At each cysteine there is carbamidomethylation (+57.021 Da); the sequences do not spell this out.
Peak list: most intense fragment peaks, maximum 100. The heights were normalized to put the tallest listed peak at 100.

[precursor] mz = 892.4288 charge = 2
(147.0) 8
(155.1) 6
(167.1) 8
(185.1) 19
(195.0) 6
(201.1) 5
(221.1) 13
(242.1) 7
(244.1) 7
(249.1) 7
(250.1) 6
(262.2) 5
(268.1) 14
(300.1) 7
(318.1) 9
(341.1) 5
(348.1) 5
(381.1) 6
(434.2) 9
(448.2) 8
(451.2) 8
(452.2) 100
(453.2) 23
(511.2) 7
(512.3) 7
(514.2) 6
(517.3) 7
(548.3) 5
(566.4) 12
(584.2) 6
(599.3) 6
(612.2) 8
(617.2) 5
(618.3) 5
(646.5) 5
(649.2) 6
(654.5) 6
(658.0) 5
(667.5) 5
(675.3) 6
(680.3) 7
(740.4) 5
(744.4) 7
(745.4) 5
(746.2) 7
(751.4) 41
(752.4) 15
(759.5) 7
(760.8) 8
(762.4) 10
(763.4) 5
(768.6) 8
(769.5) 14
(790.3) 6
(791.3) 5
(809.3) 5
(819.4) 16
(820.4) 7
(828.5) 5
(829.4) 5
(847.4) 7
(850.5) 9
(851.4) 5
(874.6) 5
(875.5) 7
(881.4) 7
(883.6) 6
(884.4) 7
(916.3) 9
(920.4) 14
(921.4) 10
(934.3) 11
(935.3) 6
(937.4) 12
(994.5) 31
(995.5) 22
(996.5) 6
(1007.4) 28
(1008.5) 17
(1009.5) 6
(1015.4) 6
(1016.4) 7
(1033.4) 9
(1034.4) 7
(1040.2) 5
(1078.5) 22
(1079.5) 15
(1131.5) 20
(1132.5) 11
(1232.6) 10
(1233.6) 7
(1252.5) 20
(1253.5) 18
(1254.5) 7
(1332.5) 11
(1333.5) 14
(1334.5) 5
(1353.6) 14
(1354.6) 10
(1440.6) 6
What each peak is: y1-H2O 167.1 | y1 185.1 | a2 221.1 | y2 242.1 | b2 249.1 | b3-H2O 318.1 | y4-H2O 434.2 | b4 451.2 | y4 452.2 | y4 M+1 453.2 | y11++ 566.4 | y7 751.4 | y7 M+1 752.4 | a7 762.4 | b7 790.3 | b8-H2O 829.4 | b8 847.4 | y8 850.5 | y8 M+1 851.4 | b9-H2O 916.3 | y9-NH3 920.4 | y9-NH3 M+1 921.4 | b9 934.3 | b9 M+1 935.3 | y9 937.4 | y10 994.5 | y10 M+1 995.5 | b10-H2O 1015.4 | b10 1033.4 | b10 M+1 1034.4 | y11 1131.5 | y11 M+1 1132.5 | y12 1232.6 | y12 M+1 1233.6 | b13 1332.5 | y13 1333.5 | y13 M+1 1334.5
Possible sequences:
1. TFSDTTHGSVPSDPLGR[+10.0083] - very high
Modifications: a heavy SILAC label on R17
Elemental formula: C69[13C]6H116N18[15N]4O28
Monoisotopic mass: 1782.8412 Da
Bonds covered: 11 of 16
Protein match: Leucine zipper protein 1 (LUZP1, Q86V48)
Residues: 510-526
Species: Homo sapiens

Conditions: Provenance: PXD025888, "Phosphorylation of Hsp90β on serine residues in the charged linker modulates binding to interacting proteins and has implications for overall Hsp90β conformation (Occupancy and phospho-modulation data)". Sample species: Homo sapiens. Data were collected on Orbitrap Fusion. Fragments were measured at unit resolution, so match them within 0.5 m/z.